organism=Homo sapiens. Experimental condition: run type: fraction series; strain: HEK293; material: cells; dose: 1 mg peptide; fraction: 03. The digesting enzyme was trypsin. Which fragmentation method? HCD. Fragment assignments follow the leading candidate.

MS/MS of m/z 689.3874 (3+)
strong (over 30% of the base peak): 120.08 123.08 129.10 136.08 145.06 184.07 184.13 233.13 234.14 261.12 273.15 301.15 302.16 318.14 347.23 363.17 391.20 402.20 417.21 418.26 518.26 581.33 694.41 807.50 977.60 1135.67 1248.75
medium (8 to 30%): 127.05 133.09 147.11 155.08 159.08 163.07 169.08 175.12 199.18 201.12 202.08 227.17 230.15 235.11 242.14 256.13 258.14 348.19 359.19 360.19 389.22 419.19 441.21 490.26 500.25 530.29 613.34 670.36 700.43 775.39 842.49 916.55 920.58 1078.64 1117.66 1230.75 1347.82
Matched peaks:
147.11 y1
234.14 y2
347.23 y3
418.26 y4
581.33 y5
694.41 y6
807.50 y7
920.58 y8
977.60 y9
1078.64 y10
1135.67 y11
1248.75 y12
1347.82 y13
145.06 b1
202.08 b2
301.15 b3
402.20 b4
129.10 y1-H2O
201.12 y4-NH3++
1117.66 y11-H2O
1230.75 y12-H2O
184.07 b2-H2O
441.21 b5-H2O
273.15 a3
155.08 GP internal
159.08 TG internal
199.18 LI-CO internal
227.17 LI internal
233.13 PY-CO internal
235.11 YA internal
256.13 TGP internal
258.14 GVT internal
261.12 PY internal
318.14 GPY internal
348.19 LYA internal
360.19 PYV internal
417.21 GPYV internal
419.19 TGPY internal
530.29 PYVLG internal
136.08 immonium Y
Ranked matches:
- (+43.01)-TGVTGPYVLGTGLILYALSK (confidence 0.99)
Modifications: carbamylation on the N-terminus | Molecular formula: C96H156N22O28 | Matched intensity: 69% | Bond coverage: 17 of 19 | Protein: ATP synthase peripheral stalk subunit b, mitochondrial (ATP5PB, P24539) | Position in protein: 71-90 | Organism: Homo sapiens | Residues the ladder does not order: G5-Y7